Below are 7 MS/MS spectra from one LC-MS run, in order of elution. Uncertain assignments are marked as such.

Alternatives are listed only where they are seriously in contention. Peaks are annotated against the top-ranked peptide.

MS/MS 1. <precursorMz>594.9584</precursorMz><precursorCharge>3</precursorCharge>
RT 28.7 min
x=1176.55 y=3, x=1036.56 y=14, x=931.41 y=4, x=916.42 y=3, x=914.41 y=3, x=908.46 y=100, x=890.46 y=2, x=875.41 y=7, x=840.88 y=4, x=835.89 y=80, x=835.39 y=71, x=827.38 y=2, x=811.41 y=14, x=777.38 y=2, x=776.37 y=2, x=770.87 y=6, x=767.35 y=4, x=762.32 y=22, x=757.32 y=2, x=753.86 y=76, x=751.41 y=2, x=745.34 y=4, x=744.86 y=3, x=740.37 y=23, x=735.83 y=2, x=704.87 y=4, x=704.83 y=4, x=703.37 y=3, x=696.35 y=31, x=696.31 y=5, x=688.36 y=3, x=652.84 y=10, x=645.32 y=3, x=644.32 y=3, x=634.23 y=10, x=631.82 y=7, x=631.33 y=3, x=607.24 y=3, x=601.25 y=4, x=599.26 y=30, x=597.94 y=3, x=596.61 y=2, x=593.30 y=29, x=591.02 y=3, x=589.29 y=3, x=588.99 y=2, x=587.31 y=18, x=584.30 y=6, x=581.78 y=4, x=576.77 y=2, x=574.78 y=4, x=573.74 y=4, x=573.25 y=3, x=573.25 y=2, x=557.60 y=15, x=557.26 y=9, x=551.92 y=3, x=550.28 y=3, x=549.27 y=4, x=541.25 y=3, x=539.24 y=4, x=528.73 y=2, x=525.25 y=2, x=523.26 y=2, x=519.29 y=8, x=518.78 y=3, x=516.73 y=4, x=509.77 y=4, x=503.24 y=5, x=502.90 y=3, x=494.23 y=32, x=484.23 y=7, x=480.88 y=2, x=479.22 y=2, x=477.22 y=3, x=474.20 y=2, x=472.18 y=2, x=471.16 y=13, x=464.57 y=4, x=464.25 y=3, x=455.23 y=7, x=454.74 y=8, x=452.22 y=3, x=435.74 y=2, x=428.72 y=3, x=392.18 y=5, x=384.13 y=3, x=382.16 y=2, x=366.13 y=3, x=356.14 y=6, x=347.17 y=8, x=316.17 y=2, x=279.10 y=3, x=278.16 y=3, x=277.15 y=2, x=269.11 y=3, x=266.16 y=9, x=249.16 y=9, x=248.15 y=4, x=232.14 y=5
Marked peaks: [(232.14, "y2"), (249.16, "a2"), (266.16, "int HK"), (269.11, "int MH"), (277.15, "b2"), (279.10, "int YD"), (316.17, "int PAF"), (347.17, "y3"), (356.14, "int SMH"), (366.13, "int YDS"), (392.18, "b3"), (454.74, "y8^2"), (464.57, "y12^3"), (471.16, "int DSMH"), (477.22, "y4-17"), (479.22, "b4"), (484.23, "int SMHK"), (494.23, "y4"), (509.77, "y9-18^2"), (518.78, "y9^2"), (557.26, "y14^3"), (557.60, "y14^3 13C"), (587.31, "y10^2"), (589.29, "precursor-17^3"), (593.30, "y5"), (644.32, "y11-17^2"), (645.32, "b11^2"), (652.84, "y11^2"), (696.35, "y12^2"), (740.37, "y6"), (744.86, "y13-18^2"), (745.34, "y13-17^2"), (753.86, "y13^2"), (776.37, "b13^2"), (811.41, "y7"), (835.39, "y14^2"), (835.89, "y14^2 13C"), (875.41, "b7"), (890.46, "y8-18"), (908.46, "y8"), (1036.56, "y9")]
First choice: IYDSMHKPAFVFDGR
Estimated probability: 0.99

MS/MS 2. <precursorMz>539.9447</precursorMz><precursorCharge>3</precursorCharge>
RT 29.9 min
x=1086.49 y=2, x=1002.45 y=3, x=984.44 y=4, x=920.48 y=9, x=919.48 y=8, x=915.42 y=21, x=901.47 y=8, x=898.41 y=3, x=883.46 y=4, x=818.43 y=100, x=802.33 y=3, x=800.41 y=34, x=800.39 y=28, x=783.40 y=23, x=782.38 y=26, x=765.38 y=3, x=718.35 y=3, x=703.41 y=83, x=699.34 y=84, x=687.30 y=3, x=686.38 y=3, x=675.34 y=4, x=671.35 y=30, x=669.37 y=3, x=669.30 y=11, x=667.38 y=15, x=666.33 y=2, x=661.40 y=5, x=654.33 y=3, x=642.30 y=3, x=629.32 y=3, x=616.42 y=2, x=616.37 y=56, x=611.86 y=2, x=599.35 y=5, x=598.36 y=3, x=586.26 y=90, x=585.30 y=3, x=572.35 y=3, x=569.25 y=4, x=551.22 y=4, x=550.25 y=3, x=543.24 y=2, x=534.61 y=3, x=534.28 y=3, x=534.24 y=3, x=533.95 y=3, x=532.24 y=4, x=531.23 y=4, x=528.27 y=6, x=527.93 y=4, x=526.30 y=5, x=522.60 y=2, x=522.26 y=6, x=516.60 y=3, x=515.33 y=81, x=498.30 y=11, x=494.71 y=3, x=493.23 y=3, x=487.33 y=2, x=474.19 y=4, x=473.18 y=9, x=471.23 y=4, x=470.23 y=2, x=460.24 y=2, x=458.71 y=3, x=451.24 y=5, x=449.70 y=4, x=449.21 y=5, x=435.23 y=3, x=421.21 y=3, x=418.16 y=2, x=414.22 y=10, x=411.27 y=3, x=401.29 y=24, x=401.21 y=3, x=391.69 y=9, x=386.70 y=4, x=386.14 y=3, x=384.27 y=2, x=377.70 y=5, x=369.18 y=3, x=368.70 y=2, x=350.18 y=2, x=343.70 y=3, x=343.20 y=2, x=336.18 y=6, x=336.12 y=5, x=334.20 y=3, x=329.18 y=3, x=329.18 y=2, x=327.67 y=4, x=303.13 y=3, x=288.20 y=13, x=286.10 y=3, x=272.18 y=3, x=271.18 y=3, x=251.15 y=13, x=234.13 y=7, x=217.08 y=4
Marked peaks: [(327.67, "b5-18^2"), (343.20, "y7-18^2"), (391.69, "b6-18^2"), (401.21, "y8-17^2"), (449.21, "b7-18^2"), (449.70, "b7-17^2"), (493.23, "b8-17^2"), (533.95, "precursor-18^3"), (534.28, "precursor-17^3"), (534.61, "precursor-17^3 13C"), (598.36, "y6-18"), (599.35, "y6-17"), (616.37, "y6"), (654.33, "b5-18"), (686.38, "y7-17"), (703.41, "y7"), (782.38, "b6-18"), (800.39, "b6"), (800.41, "y8-18"), (818.43, "y8"), (898.41, "b7-17"), (915.42, "b7"), (984.44, "b8-18"), (1002.45, "b8")]
First choice: ELKDWQDSLLGGKE
Estimated probability: 0.60
Could also be: another sequence or form 0.40

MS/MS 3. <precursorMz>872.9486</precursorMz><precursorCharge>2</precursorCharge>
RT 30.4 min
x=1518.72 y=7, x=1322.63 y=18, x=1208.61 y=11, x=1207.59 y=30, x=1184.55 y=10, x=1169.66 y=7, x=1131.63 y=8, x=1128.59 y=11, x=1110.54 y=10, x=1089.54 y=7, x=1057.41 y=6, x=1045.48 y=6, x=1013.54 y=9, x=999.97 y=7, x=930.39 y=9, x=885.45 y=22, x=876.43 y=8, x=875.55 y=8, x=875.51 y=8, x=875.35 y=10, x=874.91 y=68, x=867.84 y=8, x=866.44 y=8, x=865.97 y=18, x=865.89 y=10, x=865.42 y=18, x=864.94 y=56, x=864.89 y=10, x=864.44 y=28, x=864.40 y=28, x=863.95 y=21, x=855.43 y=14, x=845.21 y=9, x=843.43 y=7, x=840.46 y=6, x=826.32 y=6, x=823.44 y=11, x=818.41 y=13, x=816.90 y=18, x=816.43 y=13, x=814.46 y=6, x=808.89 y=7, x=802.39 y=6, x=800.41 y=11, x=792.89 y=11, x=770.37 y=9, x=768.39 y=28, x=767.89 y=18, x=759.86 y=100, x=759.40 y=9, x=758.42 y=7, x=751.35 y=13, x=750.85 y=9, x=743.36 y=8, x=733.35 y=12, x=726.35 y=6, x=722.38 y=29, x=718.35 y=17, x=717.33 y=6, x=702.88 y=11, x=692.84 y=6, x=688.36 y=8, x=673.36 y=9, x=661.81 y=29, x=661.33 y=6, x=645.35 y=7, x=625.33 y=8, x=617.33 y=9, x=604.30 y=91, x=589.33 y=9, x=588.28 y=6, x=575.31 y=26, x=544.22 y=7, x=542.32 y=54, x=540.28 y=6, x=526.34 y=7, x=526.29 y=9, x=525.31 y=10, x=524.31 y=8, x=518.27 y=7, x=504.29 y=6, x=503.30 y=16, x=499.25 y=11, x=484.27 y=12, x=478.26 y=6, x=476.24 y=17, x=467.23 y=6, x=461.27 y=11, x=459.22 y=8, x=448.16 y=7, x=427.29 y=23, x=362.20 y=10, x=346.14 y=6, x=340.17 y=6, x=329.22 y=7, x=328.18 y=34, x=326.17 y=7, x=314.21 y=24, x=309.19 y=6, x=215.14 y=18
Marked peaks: [(362.20, "y3"), (459.22, "y4-17"), (476.24, "y4"), (575.31, "y5"), (589.33, "a5"), (617.33, "b5"), (722.38, "y6"), (750.85, "y12-18^2"), (751.35, "y12-17^2"), (759.86, "y12^2"), (843.43, "b7-17"), (863.95, "precursor-18^2"), (864.44, "precursor-17^2"), (864.94, "precursor-17^2 13C"), (885.45, "y7"), (1013.54, "y8"), (1110.54, "y9-18"), (1518.72, "y12")]
First choice: IIFENDKYFVNNTK
Estimated probability: 0.99

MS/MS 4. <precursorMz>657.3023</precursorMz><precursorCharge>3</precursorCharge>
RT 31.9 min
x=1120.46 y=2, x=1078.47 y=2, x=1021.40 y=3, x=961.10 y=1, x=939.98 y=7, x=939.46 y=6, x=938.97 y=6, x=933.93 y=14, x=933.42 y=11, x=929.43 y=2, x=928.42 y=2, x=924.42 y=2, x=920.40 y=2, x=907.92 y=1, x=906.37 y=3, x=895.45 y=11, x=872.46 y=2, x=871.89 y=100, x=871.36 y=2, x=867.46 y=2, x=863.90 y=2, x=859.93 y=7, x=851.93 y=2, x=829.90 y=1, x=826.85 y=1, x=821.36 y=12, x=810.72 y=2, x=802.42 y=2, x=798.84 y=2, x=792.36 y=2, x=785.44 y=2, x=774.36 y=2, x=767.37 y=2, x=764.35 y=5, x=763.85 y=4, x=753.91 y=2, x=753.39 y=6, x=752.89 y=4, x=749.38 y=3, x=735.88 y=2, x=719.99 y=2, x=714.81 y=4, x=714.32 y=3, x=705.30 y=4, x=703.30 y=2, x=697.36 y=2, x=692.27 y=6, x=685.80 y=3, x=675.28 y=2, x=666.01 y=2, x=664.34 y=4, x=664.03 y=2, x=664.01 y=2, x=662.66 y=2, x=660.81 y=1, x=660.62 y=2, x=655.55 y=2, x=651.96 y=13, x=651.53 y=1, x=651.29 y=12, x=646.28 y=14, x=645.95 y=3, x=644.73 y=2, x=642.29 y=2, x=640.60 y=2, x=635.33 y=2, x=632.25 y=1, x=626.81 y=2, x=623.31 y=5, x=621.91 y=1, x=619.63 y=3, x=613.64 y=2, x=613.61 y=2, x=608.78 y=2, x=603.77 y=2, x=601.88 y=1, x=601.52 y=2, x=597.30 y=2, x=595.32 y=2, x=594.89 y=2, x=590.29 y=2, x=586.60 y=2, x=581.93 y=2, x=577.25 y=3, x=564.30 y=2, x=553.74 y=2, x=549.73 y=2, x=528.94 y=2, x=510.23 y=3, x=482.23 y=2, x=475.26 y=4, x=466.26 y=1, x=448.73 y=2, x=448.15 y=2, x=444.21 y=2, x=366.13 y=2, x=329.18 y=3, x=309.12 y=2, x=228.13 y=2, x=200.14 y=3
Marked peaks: [(200.14, "a2"), (228.13, "b2"), (329.18, "b3"), (444.21, "b4"), (466.26, "b9-18^2"), (475.26, "b9^2"), (577.25, "y5"), (590.29, "b11^2"), (651.29, "precursor-18^3"), (685.80, "y12^2"), (692.27, "y6"), (705.30, "y13-18^2"), (714.32, "y13^2"), (763.85, "y14^2"), (764.35, "y14^2 13C"), (821.36, "y15^2"), (871.89, "y16^2"), (906.37, "y8"), (928.42, "y17^2"), (1021.40, "y9"), (1120.46, "y10")]
First choice: NITDVGHIVDDVDEGEDK
Estimated probability: 0.99

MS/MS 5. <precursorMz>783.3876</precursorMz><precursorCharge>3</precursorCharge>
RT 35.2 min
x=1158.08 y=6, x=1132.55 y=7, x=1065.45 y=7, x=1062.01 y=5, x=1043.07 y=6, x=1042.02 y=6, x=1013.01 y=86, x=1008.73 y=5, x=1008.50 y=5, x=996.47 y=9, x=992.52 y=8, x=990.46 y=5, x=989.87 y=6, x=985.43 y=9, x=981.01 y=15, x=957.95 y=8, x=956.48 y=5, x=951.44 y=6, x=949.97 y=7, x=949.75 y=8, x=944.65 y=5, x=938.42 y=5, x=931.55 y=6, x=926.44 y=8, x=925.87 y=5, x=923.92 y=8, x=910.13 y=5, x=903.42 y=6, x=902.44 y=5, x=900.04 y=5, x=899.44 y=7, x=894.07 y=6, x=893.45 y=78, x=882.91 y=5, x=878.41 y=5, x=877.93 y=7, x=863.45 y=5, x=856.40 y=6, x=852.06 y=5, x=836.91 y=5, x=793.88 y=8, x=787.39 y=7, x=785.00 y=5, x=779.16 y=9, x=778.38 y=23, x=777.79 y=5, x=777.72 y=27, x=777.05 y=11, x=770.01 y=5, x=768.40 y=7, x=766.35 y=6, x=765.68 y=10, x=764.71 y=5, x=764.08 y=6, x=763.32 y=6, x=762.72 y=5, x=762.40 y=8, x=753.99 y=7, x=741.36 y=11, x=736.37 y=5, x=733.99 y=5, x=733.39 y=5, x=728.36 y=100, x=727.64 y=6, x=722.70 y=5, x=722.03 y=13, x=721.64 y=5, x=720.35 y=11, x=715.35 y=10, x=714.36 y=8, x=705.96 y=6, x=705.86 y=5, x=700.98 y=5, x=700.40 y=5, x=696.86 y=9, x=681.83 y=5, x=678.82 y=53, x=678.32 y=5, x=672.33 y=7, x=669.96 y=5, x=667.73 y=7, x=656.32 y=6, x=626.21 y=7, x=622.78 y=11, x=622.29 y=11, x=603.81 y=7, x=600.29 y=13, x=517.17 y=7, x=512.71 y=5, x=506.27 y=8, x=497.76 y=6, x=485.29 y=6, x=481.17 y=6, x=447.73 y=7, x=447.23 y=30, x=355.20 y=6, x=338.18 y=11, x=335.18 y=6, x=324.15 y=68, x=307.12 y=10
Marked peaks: [(324.15, "b2"), (335.18, "y3"), (355.20, "int PEK"), (447.23, "y9^2"), (622.29, "b10^2"), (622.78, "b10^2 13C"), (672.33, "int PEKPYG"), (678.82, "b11^2"), (696.86, "y14-18^2"), (705.86, "y14^2"), (728.36, "b12^2"), (777.72, "precursor-17^3"), (778.38, "y8-18"), (787.39, "y15^2"), (893.45, "y9"), (981.01, "y19-64^2"), (992.52, "y10"), (1013.01, "y19^2")]
First choice: WHPEKPYGM[Oxidation]TLVPGGSFIMGK
Estimated probability: 0.90

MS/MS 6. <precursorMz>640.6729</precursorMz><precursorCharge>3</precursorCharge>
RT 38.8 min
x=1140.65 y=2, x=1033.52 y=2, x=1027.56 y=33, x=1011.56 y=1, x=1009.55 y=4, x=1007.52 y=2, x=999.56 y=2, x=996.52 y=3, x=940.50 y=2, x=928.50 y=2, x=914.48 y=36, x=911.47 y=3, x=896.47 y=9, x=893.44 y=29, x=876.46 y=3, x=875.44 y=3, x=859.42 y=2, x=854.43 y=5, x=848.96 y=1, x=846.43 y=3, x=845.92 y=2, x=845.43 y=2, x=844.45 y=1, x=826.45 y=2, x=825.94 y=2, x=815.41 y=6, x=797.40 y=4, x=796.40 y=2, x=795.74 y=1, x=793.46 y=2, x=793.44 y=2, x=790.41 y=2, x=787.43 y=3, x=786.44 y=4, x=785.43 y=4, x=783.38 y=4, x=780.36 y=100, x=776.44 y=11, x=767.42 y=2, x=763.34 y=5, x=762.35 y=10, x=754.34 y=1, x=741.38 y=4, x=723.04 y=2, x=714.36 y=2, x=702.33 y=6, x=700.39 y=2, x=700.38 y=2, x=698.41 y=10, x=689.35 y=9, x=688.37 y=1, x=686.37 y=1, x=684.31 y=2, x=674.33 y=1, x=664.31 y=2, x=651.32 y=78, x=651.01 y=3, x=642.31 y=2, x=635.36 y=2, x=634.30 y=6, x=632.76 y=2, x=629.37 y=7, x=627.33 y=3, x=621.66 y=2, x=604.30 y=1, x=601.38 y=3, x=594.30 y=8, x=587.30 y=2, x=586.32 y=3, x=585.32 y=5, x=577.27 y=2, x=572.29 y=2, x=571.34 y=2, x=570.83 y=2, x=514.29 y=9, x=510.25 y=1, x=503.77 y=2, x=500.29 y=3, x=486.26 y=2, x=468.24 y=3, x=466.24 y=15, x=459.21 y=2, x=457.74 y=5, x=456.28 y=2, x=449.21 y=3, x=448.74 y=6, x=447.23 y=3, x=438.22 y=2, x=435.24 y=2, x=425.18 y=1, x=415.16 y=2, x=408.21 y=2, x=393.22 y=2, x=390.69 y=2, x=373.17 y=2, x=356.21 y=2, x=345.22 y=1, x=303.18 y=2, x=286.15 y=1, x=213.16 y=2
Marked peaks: [(286.15, "y2-17"), (303.18, "y2"), (373.17, "int DKE"), (390.69, "y6^2"), (438.22, "y7-18^2"), (447.23, "y7^2"), (448.74, "b8-18^2"), (449.21, "y3-17"), (457.74, "b8^2"), (466.24, "y3"), (486.26, "int IDKE"), (503.77, "y8^2"), (514.29, "b9^2"), (570.83, "b10^2"), (577.27, "y4-17"), (594.30, "y4"), (634.30, "y5-17"), (651.32, "y5"), (762.35, "y6-18"), (763.34, "y6-17"), (780.36, "y6"), (875.44, "y7-18"), (893.44, "y7"), (896.47, "b8-18"), (914.48, "b8"), (1009.55, "b9-18"), (1027.56, "b9"), (1140.65, "b10")]
First choice: IIDKEISDLIEGQYQR
Estimated probability: 0.90

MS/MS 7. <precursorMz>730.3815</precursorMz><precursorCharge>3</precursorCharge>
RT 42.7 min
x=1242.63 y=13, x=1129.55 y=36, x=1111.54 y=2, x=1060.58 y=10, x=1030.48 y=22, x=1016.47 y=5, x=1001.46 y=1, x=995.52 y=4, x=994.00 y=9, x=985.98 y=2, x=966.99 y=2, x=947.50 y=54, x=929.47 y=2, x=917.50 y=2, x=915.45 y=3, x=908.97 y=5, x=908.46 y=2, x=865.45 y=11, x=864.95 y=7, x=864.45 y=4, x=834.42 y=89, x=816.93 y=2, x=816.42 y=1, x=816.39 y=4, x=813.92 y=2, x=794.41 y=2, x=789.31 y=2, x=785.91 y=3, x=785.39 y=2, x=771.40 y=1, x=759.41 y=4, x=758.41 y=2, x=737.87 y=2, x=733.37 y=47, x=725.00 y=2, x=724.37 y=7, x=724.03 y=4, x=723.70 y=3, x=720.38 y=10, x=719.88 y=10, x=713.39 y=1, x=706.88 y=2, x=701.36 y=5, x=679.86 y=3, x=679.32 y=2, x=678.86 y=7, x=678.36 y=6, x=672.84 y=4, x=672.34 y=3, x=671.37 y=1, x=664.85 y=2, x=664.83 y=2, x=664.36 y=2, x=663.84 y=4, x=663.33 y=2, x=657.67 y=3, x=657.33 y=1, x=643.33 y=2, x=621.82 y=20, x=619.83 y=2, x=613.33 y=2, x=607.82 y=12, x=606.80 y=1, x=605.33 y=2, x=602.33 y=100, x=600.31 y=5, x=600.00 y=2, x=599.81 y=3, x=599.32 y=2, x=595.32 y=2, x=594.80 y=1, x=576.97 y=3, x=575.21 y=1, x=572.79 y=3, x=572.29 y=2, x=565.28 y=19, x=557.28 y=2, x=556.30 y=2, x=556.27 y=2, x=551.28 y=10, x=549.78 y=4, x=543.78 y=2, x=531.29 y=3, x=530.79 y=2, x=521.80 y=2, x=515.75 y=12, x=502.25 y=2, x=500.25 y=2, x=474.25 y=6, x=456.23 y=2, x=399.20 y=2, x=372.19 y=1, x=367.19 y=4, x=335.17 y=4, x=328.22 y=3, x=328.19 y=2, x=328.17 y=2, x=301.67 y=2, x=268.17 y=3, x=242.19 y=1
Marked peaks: [(242.19, "b2"), (301.67, "y6^2"), (328.19, "int DVI"), (328.22, "int IIT"), (335.17, "y3"), (367.19, "y7^2"), (399.20, "int MPAV"), (456.23, "int PAVMG"), (474.25, "y9^2"), (515.75, "b9^2"), (530.79, "y10^2"), (556.27, "b10-18^2"), (565.28, "b10^2"), (600.31, "b5"), (602.33, "y6"), (621.82, "b11^2"), (678.36, "b12^2"), (678.86, "y13-17^2"), (701.36, "b6"), (719.88, "b13-18^2"), (720.38, "b13-18^2 13C"), (724.37, "precursor-18^3"), (733.37, "y7"), (785.39, "b14-18^2"), (794.41, "b14^2"), (816.39, "b7"), (834.42, "y8"), (915.45, "b8"), (947.50, "y9"), (1030.48, "b9"), (1060.58, "y10"), (1111.54, "b10-18"), (1129.55, "b10"), (1242.63, "b11")]
First choice: IKDGWTDVDVIITMPAVMGK
Estimated probability: 0.99

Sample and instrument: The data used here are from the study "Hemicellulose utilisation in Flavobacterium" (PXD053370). Sample species: Flavobacterium sp. F52. Conditions of this sample: material: whole cells; medium: minimal A medium with glucose. Cleavage enzyme: trypsin. Mass spectrometer used: Orbitrap Fusion.